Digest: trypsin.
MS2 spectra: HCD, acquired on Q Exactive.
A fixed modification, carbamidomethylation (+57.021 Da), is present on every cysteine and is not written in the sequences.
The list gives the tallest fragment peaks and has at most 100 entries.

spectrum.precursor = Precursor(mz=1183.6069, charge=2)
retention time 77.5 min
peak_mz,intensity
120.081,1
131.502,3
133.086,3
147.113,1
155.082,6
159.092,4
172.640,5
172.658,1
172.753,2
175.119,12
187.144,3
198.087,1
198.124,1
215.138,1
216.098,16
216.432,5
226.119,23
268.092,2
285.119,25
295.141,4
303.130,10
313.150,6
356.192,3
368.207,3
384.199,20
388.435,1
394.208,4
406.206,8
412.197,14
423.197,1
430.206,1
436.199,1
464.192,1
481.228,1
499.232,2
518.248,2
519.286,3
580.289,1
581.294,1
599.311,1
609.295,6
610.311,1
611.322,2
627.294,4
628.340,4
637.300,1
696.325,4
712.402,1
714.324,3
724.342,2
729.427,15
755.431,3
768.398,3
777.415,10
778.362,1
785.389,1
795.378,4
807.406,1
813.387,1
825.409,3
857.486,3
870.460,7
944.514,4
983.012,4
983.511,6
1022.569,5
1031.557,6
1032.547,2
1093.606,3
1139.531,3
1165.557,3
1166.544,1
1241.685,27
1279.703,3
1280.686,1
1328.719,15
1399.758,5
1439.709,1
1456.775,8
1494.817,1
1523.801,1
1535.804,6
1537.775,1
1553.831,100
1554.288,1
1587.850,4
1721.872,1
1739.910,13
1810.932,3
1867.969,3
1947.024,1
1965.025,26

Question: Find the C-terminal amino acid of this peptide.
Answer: It is arginine (R).

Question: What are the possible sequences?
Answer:
#1 SQSVPGAWPGASPLSSQPLLGSSR 0.99

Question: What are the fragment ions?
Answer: y1 (175.119); y4 (406.206); y5 (519.286); y7 (729.427); y8 (857.486); y9 (944.514); y10 (1031.557); y12 (1241.685); y13 (1328.719); y14 (1399.758); y15 (1456.775); y16 (1553.831); y16(2+) (777.415); y17 (1739.910); y17(2+) (870.460); y18 (1810.932); y19 (1867.969); y20 (1965.025); y20(2+) (983.012); y21(2+) (1032.547); b2 (216.098); b3 (303.130); b8 (813.387); y7-NH3 (712.402); y20-H2O (1947.024); b2-H2O (198.087); b3-H2O (285.119); b7-H2O (609.295); b8-H2O (795.378); int(PG) (155.082); int(QP-CO) (198.124); int(QP) (226.119); int(SQP-H2O) (295.141); int(SQP) (313.150); int(PGAW) (412.197); W immonium (159.092); y20(2+) iso1 (983.511)

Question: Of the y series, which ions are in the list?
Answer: y1, y4, y5, y7, y8, y9, y10, y12, y13, y14, y15, y16, y17, y18, y19, y20 and y21.

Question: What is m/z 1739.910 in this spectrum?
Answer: m/z 1739.910, ion y17, the last 17 residues (WPGASPLSSQPLLGSSR), charge 1+.

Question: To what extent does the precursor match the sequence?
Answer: The mass error is -1.4 ppm, as the calculated m/z is 1183.6086.